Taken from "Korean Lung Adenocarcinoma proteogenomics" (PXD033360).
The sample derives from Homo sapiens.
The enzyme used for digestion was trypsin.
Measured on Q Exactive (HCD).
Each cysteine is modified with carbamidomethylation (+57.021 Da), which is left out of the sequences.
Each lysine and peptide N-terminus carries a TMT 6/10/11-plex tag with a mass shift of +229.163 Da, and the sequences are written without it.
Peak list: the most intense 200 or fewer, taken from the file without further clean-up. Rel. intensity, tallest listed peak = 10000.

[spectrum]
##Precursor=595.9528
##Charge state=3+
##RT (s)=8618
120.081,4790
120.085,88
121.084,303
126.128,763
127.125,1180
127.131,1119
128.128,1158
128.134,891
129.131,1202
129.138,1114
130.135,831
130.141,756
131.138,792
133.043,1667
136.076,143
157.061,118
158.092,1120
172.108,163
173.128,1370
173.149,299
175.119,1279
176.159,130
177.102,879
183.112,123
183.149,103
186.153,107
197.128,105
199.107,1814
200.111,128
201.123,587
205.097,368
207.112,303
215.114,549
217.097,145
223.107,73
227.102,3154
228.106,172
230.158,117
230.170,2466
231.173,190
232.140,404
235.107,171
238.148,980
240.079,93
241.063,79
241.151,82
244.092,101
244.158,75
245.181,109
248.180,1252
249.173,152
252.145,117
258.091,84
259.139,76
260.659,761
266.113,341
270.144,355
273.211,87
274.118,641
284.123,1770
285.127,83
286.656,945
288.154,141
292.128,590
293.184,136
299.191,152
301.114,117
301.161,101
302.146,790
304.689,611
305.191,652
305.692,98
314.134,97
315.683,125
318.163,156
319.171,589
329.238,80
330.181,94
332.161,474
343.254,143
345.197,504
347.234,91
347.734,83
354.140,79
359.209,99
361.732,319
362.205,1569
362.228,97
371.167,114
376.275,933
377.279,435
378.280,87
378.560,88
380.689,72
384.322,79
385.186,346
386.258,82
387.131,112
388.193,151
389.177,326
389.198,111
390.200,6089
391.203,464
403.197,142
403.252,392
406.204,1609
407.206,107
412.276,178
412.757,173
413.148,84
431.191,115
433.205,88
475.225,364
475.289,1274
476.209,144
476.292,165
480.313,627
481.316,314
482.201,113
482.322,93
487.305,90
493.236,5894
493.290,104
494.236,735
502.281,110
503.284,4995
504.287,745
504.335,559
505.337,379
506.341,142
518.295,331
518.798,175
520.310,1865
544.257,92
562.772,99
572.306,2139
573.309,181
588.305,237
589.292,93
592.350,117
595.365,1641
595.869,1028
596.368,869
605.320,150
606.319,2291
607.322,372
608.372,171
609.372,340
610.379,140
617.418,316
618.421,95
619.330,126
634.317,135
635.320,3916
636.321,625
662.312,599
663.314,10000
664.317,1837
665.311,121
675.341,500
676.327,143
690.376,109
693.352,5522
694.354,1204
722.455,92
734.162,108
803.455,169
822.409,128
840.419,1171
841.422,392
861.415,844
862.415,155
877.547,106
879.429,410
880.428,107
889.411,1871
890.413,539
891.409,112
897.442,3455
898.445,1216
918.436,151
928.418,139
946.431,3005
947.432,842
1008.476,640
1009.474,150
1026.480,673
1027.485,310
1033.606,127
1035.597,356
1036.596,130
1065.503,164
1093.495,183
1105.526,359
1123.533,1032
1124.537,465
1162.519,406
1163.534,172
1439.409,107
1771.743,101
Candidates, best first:
  CLCPEGFSLSSSGR (firm)
Modifications: only the fixed ones; Molecular formula: C71[13C]4H121N20[15N]O25S2; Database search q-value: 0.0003; Organism: Homo sapiens
Peak assignments: 120.081 (imm(F)), 121.084 (imm(F) 13C), 126.128 (tag reporter), 127.125 (tag reporter), 127.131 (tag reporter), 128.128 (tag reporter), 128.134 (tag reporter), 129.131 (tag reporter), 129.138 (tag reporter), 130.135 (tag reporter), 130.141 (tag reporter), 131.138 (tag reporter), 133.043 (imm(C(cam))), 158.092 (y1-NH3), 173.128 (SL-CO internal), 175.119 (y1), 177.102 (GF-CO internal), 183.112 (SL-H2O internal), 199.107 (PE-CO internal), 200.111 (PE-CO internal 13C), 201.123 (SL internal), 205.097 (GF internal), 207.112 (FS-CO internal), 215.114 (y2-NH3), 217.097 (FS-H2O internal), 227.102 (PE internal), 228.106 (PE internal 13C), 230.170 (intact tag), 231.173 (intact tag 13C), 232.140 (y2), 235.107 (FS internal), 258.091 (CP internal), 266.113 (PEG-H2O internal), 270.144 (SLS-H2O internal), 274.118 (GFS-H2O internal), 284.123 (PEG internal), 285.127 (PEG internal 13C), 288.154 (SLS internal), 292.128 (GFS internal), 301.161 (y3-H2O), 302.146 (y3-NH3), 319.171 (y3), 362.205 (a1), 387.131 (CPE internal), 388.193 (y4-H2O), 389.177 (y4-NH3), 390.200 (b1), 391.203 (b1 13C), 406.204 (y4), 407.206 (y4 13C), 431.191 (PEGF internal), 475.225 (y5-H2O), 475.289 (a2), 476.209 (y5-NH3), 476.292 (a2 13C), 493.236 (y5), 494.236 (y5 13C), 503.284 (b2), 504.287 (b2 13C), 588.305 (y6-H2O), 589.292 (y6-NH3), 606.319 (y6), 607.322 (y6 13C), 635.320 (a3), 636.321 (a3 13C), 663.314 (b3), 664.317 (b3 13C), 675.341 (y7-H2O), 676.327 (y7-NH3), 693.352 (y7), 694.354 (y7 13C), 822.409 (y8-H2O), 840.419 (y8), 841.422 (y8 13C), 861.415 (a5), 862.415 (a5 13C), 879.429 (y9-H2O), 880.428 (y9-H2O 13C), 889.411 (b5), 890.413 (b5 13C), 897.442 (y9), 898.445 (y9 13C), 918.436 (a6), 928.418 (b6-H2O), 946.431 (b6), 947.432 (b6 13C), 1008.476 (y10-H2O), 1009.474 (y10-H2O 13C), 1026.480 (y10), 1027.485 (y10 13C), 1065.503 (a7), 1093.495 (b7), 1105.526 (y11-H2O), 1123.533 (y11), 1124.537 (y11 13C), 1162.519 (b8-H2O)